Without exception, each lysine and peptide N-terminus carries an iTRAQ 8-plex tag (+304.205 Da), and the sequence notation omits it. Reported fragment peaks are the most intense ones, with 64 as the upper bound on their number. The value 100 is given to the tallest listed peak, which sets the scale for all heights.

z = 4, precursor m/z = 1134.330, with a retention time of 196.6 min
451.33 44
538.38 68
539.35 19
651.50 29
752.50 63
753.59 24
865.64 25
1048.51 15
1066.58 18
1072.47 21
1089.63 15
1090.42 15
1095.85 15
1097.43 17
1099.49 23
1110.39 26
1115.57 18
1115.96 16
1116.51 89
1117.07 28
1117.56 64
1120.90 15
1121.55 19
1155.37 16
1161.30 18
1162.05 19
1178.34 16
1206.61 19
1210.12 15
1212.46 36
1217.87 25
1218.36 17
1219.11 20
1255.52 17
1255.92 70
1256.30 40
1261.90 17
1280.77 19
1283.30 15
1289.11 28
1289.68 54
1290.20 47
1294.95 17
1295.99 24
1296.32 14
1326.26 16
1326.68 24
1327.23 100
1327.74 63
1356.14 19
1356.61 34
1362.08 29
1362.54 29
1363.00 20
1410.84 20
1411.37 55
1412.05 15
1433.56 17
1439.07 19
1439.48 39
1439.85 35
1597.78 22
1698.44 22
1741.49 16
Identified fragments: -
Peptide matches: unidentified
Measured neutral mass: 4533.291 Da

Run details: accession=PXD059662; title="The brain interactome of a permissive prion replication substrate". The sample derives from Mus musculus. Experimental condition: material: brain; treatment: in vivo formaldehyde crosslinking (transcardiac perfusion); extract: anti-PrP immunoprecipitation eluate (HuM-D18 Fab), tryptic peptides. The protease used was trypsin. Spectra were acquired by CID fragmentation; the instrument was Orbitrap Fusion. Fragments were measured at unit resolution, so match them within 0.5 m/z.